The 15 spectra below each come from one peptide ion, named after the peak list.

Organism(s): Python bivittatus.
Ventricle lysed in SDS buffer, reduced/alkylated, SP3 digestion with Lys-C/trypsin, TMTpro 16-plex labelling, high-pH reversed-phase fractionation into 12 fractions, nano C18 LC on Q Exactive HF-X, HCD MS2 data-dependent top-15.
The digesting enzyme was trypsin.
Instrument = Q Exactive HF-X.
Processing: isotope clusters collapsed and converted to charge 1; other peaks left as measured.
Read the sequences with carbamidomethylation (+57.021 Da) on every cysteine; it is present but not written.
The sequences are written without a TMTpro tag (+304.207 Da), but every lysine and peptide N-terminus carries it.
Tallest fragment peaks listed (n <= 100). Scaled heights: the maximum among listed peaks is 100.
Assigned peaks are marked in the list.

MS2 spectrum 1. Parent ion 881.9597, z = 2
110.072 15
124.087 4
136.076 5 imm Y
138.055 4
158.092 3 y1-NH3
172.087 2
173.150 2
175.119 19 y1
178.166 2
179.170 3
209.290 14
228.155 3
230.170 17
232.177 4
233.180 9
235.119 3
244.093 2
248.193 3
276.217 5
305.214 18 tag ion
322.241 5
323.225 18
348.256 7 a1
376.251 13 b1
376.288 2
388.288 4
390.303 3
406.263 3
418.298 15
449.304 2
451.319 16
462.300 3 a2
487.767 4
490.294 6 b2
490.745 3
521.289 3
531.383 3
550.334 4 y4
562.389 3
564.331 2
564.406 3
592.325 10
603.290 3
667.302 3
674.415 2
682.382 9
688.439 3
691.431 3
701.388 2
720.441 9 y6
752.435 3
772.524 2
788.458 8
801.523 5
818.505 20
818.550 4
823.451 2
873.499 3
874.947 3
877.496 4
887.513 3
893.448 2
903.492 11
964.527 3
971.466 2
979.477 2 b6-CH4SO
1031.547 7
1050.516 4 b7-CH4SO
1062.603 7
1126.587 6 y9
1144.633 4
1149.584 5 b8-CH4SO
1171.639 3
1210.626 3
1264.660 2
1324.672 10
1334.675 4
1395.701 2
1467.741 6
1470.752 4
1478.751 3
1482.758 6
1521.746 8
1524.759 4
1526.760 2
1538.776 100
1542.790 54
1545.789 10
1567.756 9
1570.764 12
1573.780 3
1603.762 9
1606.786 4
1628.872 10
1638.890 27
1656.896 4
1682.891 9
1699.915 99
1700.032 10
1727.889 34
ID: ANM(+15.99)YNEAVYLVR, high, 90%
Formula: C72[13C]7H124N18[15N]2O23S; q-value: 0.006; Order not shown by the fragments: Y4-E6, A7-V8, Y9-V11

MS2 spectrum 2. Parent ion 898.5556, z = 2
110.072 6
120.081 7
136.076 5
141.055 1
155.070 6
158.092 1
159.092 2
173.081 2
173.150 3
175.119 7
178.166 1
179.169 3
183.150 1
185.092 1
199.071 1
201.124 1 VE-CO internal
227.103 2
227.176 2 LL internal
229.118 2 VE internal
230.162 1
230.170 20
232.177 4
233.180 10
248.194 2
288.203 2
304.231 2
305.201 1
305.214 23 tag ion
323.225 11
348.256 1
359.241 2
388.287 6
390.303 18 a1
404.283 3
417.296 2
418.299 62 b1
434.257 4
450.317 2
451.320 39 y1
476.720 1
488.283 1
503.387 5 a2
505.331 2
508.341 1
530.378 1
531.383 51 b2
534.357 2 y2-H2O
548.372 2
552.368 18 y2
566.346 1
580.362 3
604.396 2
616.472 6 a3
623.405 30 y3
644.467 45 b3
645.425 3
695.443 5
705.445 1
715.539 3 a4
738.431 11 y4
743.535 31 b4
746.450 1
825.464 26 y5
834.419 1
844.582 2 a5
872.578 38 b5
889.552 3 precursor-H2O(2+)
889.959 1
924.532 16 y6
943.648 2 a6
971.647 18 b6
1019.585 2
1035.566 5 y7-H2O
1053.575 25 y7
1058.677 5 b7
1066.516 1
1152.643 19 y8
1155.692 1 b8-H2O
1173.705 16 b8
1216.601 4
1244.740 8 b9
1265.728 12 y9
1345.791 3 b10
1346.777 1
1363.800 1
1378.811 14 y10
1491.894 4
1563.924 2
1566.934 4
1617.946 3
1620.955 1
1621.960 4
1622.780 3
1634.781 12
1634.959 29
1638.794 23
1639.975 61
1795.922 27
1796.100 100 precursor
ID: LLLVEVSDATK, very high, 99%
Formula: C69[13C]14H144N14[15N]4O24; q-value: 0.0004; Order not shown by the fragments: none

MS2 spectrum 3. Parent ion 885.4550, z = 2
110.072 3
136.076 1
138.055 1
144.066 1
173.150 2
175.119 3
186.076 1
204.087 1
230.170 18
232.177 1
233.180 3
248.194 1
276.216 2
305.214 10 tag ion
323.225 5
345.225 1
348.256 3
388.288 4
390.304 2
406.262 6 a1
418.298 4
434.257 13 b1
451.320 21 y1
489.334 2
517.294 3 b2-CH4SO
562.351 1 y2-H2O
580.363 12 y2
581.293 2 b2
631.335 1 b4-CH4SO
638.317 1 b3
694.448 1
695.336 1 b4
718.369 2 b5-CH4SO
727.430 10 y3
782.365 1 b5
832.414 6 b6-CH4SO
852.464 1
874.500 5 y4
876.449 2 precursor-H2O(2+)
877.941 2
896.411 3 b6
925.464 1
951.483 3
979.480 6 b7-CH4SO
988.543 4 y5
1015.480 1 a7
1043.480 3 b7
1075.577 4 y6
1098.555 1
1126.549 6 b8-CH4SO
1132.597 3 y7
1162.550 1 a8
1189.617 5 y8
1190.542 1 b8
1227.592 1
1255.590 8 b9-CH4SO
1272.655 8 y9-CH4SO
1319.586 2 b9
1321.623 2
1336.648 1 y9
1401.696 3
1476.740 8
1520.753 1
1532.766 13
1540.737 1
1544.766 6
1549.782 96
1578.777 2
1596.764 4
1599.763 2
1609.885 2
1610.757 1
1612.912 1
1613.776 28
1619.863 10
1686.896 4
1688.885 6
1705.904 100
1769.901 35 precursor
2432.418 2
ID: EM(+15.99)GGSNFFEK, very high, 99%
Formula: C66[13C]14H122N14[15N]4O24S; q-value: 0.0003; Order not shown by the fragments: none

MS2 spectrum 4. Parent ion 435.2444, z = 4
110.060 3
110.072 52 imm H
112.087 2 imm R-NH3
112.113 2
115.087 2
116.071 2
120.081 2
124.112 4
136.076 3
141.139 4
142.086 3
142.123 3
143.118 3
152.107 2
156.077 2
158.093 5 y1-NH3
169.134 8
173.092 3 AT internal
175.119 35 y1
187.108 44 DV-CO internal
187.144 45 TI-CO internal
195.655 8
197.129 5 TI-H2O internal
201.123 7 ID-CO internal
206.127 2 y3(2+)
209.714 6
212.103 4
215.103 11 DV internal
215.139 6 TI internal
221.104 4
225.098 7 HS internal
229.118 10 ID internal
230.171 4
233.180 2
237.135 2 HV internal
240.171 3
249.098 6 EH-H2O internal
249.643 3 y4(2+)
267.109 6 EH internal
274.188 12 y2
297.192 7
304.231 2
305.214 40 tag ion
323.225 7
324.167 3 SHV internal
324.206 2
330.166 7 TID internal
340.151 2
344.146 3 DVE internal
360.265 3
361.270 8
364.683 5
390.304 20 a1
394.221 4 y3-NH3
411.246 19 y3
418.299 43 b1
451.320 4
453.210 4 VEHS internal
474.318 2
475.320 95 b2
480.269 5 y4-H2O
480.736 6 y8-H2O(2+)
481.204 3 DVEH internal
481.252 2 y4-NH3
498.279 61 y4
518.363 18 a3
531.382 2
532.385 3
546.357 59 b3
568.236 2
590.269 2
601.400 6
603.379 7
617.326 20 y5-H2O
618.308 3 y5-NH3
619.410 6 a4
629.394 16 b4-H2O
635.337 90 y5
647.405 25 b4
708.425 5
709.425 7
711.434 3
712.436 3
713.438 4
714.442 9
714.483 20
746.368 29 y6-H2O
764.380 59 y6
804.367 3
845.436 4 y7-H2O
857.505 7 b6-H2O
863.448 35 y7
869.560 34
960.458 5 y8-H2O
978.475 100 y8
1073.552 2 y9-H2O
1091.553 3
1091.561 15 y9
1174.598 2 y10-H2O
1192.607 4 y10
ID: LGATIDVEHSHVR, very high, 99%
Formula: C69[13C]7H125N21[15N]2O23; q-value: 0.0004; Order not shown by the fragments: none

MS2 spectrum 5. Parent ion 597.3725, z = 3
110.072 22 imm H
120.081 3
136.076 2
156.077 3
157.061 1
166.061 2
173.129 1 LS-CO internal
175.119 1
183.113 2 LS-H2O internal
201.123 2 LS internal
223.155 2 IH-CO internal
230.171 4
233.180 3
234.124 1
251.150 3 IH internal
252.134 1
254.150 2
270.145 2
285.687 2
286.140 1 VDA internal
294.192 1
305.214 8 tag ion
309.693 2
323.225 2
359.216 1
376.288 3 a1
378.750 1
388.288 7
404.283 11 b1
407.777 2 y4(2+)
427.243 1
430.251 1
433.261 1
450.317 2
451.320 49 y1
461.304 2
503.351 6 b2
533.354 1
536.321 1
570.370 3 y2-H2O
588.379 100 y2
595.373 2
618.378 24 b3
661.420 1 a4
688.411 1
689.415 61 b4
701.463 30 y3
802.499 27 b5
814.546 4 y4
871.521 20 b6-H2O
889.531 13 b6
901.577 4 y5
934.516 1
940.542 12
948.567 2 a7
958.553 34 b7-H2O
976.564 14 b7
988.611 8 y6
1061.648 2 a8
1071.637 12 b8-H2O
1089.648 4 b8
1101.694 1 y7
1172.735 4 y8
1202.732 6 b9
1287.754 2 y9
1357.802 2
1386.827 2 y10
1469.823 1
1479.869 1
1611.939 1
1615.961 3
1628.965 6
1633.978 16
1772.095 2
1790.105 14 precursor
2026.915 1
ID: VVDALSSIIHK, very high, 99%
Formula: C69[13C]14H142N16[15N]4O22; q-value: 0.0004; Order not shown by the fragments: none

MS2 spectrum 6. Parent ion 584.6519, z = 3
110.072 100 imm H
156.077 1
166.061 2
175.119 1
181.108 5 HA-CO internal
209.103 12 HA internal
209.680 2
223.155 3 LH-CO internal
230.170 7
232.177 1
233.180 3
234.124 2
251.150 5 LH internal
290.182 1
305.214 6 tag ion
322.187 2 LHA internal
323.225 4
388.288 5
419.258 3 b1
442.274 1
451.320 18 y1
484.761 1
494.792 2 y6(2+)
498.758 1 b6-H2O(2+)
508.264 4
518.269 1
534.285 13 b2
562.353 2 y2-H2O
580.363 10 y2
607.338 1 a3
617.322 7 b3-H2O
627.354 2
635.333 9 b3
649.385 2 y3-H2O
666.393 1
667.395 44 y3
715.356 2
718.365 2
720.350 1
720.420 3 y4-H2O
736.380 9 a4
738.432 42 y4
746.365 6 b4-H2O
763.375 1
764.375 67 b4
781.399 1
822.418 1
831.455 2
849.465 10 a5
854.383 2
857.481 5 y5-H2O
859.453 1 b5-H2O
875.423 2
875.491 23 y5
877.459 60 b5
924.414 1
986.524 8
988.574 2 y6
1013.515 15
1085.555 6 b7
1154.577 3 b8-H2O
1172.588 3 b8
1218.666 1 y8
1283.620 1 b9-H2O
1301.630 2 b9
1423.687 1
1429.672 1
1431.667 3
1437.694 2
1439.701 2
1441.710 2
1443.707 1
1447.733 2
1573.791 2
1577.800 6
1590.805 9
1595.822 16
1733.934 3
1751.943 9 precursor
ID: NDTELHASEK, very high, 99%
Formula: C62[13C]14H124N16[15N]4O26; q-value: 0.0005; Order not shown by the fragments: none

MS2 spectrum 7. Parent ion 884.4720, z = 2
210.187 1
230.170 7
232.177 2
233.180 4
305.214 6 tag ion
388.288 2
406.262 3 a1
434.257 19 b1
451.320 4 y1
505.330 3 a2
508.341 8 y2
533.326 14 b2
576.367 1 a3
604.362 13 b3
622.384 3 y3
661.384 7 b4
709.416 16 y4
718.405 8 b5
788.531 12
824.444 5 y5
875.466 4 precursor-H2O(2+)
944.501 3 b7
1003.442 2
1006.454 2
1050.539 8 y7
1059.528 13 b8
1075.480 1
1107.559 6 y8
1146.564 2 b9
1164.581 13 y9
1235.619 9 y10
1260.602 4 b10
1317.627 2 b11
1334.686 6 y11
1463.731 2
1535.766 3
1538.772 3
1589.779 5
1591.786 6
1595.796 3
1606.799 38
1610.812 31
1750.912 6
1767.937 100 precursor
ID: EVAGGPEDSNGK, very high, 99%
Formula: C62[13C]14H124N16[15N]4O27; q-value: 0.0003; Order not shown by the fragments: P6-E7

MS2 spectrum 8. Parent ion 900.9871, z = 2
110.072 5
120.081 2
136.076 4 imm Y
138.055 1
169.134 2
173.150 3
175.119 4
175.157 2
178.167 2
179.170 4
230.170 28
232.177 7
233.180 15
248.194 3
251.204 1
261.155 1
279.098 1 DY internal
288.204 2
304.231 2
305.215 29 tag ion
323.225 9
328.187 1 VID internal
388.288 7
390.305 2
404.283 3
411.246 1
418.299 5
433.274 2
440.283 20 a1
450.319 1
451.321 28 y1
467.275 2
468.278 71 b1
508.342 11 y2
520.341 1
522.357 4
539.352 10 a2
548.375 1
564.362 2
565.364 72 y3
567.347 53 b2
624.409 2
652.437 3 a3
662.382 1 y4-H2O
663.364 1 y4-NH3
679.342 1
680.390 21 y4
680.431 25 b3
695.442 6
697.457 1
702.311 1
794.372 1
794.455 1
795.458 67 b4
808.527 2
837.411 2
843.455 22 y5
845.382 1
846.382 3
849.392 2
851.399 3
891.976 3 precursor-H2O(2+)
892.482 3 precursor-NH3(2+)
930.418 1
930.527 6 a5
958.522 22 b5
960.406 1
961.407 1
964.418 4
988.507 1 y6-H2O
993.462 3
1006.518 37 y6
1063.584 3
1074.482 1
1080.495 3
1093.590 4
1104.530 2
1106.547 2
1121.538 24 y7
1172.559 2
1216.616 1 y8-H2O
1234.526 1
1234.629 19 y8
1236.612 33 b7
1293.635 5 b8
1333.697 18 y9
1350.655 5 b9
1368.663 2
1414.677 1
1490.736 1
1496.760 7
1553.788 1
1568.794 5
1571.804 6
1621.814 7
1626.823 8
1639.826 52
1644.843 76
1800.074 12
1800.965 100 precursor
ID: YVIDYYDGGK, very high, 99%
Formula: C72[13C]14H127N13[15N]4O24; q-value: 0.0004; Order not shown by the fragments: none

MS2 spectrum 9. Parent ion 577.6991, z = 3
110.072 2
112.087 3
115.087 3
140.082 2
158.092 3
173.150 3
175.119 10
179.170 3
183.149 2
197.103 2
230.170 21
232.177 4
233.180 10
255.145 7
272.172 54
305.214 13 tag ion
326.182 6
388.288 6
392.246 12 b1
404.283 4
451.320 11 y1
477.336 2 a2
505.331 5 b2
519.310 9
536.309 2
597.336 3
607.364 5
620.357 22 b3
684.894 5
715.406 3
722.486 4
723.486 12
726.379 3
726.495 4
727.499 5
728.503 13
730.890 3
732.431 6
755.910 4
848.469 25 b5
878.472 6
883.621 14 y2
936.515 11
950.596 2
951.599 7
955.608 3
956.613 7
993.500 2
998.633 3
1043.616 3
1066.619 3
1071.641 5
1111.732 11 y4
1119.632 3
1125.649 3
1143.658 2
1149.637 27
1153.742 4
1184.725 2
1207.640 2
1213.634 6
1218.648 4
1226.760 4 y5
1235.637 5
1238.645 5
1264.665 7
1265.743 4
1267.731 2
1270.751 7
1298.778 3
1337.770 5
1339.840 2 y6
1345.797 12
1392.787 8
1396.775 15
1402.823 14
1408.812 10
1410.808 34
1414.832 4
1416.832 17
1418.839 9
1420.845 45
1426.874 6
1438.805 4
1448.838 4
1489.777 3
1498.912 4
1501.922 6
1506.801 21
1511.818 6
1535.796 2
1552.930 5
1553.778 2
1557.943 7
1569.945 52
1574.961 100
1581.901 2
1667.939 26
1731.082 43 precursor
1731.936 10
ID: SIDLDKK, high, 90%
Formula: C59[13C]21H138N12[15N]6O22; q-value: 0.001; Order not shown by the fragments: L4-D5

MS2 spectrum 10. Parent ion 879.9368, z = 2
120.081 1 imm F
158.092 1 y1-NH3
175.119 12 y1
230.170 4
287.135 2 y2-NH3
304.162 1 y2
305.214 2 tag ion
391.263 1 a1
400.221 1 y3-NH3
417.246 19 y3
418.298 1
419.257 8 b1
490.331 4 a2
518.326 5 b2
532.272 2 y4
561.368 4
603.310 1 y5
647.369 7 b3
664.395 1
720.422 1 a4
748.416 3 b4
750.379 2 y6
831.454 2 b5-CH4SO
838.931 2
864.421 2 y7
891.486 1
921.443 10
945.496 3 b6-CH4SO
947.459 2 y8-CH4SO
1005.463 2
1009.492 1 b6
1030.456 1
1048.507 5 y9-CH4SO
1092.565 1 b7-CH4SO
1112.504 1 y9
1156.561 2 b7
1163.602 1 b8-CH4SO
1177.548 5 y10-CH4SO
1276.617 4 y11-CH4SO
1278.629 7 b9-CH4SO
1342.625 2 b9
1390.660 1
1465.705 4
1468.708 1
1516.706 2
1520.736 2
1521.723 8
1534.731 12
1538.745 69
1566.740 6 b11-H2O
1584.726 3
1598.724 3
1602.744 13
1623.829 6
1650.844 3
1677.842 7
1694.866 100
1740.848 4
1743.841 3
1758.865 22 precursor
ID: NVETM(+15.99)NFADIER, very high, 99%
Formula: C68[13C]7H120N18[15N]2O26S; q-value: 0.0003; Order not shown by the fragments: none

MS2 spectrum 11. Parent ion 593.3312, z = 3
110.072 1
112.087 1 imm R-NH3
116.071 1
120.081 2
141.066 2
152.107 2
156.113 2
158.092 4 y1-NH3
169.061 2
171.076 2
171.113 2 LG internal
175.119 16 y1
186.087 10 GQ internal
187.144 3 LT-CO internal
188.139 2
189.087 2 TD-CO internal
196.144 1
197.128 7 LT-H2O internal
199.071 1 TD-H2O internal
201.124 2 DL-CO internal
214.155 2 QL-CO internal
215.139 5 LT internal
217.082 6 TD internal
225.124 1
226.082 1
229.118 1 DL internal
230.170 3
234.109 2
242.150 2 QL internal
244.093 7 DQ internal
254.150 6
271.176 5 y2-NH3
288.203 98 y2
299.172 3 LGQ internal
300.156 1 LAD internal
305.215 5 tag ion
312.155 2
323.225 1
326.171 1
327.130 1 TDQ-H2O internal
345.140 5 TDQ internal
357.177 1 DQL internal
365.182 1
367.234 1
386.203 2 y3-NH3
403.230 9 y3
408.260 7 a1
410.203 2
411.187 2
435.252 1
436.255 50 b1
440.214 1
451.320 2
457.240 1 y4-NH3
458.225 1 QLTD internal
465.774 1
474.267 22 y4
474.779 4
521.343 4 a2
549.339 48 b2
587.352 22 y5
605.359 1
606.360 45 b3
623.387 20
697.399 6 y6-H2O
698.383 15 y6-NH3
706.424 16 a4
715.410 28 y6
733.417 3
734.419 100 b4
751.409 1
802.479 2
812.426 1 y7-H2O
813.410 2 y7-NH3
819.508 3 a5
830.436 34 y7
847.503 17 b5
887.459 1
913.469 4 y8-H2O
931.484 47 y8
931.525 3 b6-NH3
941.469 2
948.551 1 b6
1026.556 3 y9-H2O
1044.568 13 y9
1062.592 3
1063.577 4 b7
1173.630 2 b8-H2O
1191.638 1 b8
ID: MLGQLTDQLADLR, very high, 99%
Formula: C70[13C]7H133N19[15N]2O24S; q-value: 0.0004; Order not shown by the fragments: none

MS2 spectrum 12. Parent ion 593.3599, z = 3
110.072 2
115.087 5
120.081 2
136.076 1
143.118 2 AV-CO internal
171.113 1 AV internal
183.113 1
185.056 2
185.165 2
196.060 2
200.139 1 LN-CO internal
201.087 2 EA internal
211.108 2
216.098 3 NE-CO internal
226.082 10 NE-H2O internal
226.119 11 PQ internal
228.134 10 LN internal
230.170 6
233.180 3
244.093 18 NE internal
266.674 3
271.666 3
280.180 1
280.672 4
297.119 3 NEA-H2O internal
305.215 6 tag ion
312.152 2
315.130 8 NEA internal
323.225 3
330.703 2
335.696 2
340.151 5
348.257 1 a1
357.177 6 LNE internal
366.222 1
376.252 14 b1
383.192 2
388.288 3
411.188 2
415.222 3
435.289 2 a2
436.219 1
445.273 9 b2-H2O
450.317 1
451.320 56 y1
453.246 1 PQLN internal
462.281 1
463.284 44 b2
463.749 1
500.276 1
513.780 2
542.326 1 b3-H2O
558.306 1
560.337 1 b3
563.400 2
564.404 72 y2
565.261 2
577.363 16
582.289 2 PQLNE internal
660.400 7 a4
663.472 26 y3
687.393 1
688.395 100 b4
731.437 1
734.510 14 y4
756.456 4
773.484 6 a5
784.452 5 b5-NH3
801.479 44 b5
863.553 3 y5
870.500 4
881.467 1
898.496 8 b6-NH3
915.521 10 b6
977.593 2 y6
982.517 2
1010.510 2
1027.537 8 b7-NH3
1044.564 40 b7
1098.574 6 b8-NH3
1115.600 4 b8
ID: ASPQLNEAVLK, very high, 99%
Formula: C67[13C]14H138N16[15N]4O23; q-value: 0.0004; Order not shown by the fragments: none

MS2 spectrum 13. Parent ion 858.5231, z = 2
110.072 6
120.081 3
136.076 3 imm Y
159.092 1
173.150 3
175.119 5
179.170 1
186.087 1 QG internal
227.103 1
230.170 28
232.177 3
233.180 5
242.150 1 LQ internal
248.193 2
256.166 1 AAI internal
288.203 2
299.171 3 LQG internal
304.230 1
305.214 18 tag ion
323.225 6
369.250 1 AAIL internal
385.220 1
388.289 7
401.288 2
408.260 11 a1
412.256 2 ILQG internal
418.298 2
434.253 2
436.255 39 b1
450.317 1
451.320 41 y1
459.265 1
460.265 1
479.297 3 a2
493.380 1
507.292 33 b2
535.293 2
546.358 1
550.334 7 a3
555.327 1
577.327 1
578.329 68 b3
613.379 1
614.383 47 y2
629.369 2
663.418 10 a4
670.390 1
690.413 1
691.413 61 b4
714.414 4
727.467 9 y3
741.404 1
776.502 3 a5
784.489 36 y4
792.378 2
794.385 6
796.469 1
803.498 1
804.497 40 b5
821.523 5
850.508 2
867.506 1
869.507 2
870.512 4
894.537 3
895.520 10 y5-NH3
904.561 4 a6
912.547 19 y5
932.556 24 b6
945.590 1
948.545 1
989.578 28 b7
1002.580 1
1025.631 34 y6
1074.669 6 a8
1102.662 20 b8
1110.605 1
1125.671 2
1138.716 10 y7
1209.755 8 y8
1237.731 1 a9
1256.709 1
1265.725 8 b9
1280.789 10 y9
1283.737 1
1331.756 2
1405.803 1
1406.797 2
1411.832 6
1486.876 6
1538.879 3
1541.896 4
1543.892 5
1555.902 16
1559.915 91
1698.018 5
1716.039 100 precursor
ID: MAAILQGIYK, very high, 99%
Formula: C67[13C]14H136N14[15N]4O19S; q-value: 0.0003; Order not shown by the fragments: none

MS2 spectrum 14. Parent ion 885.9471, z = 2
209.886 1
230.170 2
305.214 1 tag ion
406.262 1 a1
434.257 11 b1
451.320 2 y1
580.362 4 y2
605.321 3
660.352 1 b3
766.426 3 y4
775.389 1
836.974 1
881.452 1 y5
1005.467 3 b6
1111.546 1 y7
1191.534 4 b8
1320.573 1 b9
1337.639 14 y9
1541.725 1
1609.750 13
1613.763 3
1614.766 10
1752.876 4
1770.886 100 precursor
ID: EPETEDADEK, very high, 99%
Formula: C62[13C]14H121N13[15N]4O30; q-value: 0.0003; Order not shown by the fragments: P2-E3, T4-E5, A7-D8

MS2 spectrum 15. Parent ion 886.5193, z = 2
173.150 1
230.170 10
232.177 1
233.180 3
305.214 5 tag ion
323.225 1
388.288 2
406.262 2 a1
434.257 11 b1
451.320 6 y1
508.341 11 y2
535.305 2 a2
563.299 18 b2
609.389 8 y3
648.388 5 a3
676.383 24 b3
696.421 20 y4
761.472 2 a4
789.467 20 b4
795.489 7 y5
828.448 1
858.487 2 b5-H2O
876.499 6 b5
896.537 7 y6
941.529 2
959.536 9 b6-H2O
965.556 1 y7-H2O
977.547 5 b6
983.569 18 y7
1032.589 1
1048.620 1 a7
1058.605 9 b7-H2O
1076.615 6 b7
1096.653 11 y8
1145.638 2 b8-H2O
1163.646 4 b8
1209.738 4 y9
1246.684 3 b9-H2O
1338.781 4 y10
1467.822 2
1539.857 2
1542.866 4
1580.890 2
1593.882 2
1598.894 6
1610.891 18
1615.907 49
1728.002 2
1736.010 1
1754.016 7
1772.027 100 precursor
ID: EEIISTVSTGK, very high, 99%
Formula: C65[13C]14H136N14[15N]4O26; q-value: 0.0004; Order not shown by the fragments: none